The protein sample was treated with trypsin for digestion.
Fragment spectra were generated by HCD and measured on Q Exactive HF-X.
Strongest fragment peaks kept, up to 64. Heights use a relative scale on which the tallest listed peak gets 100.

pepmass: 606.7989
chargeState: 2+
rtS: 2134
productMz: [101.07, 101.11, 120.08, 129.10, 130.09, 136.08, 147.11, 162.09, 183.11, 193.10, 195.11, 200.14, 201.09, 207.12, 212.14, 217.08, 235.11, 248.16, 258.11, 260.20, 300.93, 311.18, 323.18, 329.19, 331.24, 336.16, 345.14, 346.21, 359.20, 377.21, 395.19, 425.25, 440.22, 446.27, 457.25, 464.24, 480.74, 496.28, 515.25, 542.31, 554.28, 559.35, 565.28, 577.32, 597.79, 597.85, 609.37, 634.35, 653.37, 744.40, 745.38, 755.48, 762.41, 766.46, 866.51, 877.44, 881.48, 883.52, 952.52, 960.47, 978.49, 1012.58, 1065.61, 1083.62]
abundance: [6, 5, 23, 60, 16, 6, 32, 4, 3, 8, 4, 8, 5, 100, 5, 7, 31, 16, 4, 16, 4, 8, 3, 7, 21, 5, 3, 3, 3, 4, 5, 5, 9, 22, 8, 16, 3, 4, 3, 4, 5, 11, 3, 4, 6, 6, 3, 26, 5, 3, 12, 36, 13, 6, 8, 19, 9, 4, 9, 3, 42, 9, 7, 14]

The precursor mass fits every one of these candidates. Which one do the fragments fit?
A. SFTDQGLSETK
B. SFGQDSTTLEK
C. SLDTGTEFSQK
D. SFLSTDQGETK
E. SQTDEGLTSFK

A
Matches among the b and y ions: 11 for A, 3 for B, 1 for C, 5 for D and 1 for E.

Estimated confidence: 99%
Fragment matches: 207.12: a2, 129.10: y1-18, 978.49: y9, 147.11: y1, 235.11: b2, 634.35: y6, 120.08: F immonium, 877.44: y8, 248.16: y2, 464.24: y4, 130.09: y1-17, 762.41: y7, 745.38: y7-17, 217.08: internal-TD, 101.07: Q immonium, 101.11: K immonium, 336.16: b3, 554.28: y10-18(2+), 577.32: y5, 377.21: y3, 960.47: y9-18, 480.74: y9-18(2+), 359.20: y3-18, 345.14: internal-TDQ, 744.40: y7-18